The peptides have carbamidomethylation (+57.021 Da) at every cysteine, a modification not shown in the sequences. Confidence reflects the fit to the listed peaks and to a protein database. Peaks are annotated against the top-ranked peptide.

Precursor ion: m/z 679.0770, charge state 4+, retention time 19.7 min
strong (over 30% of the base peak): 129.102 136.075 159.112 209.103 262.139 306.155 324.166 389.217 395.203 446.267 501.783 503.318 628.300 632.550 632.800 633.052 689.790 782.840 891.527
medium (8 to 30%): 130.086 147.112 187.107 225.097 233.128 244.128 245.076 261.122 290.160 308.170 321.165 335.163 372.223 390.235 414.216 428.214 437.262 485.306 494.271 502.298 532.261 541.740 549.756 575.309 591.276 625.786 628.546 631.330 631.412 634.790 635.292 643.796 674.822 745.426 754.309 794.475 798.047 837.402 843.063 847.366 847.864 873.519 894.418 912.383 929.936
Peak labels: 147.112 -> y1 | 262.139 -> y2 | 390.235 -> y3 | 503.318 -> y4 | 631.412 -> y5 | 794.475 -> y6 | 891.527 -> y7 | 446.267 -> y7 2+ | 575.309 -> y9 2+ | 894.418 -> y15 2+ | 929.936 -> y16 2+ | 843.063 -> y22 3+ | 632.550 -> y22 4+ | 187.107 -> b2 | 324.166 -> b3 | 395.203 -> b4 | 494.271 -> b5 | 631.330 -> b6 | 428.214 -> b8 2+ | 549.756 -> b11 2+ | 643.796 -> b13 2+ | 782.840 -> b15 2+ | 847.366 -> b16 2+ | 129.102 -> y1-H2O | 130.086 -> y1-NH3 | 244.128 -> y2-H2O | 372.223 -> y3-H2O | 485.306 -> y4-H2O | 873.519 -> y7-H2O | 437.262 -> y7-H2O 2+ | 501.783 -> y8-H2O 2+ | 306.155 -> b3-H2O | 837.402 -> b8-H2O | 591.276 -> b12-H2O 2+ | 634.790 -> b13-H2O 2+ | 159.112 -> a2 | 674.822 -> precursor-NH3 4+ | 209.103 -> int. HA | 225.097 -> int. HS | 233.128 -> int. PY-CO | 245.076 -> int. DE | 261.122 -> int. PY | 308.170 -> int. VHA | 389.217 -> int. PYK | 502.298 -> int. PYKI | 745.426 -> int. PYKIKD | 136.075 -> immonium Y | 632.800 -> y22 4+ M+1 | 633.052 -> y22 4+ M+2 | 635.292 -> b13-H2O 2+ M+1 | 847.864 -> b16 2+ M+1
Peptide call: SVHAVHSHADGTSYDEEPYKIKDK, 0.99
Chemical formula: C118H177N33O41 | Share of listed intensity explained: 86% | Protein: Dolichyl-diphosphooligosaccharide--protein glycosyltransferase subunit WBP1 (WBP1, P33767) | Location: 266-289 | Taxon: Saccharomyces cerevisiae | Measured neutral mass: 2712.279 Da | Residues whose order the peaks leave open: S1-V2, S7-H8, D10-G11, T12-S13, Y14-D15

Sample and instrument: In terms of species, the sample is from Saccharomyces cerevisiae. The sample: strain: BY4742 derivative; material: purified oligosaccharyltransferase complex; genotype: OST3 complex only (ost6 deletion, OST3 overexpression, OST4-1D4 tag); extract: tryptic peptides, EndoH deglycosylated. Protein cleavage by trypsin. The fragmentation method was HCD, and the measurements were made on Q Exactive.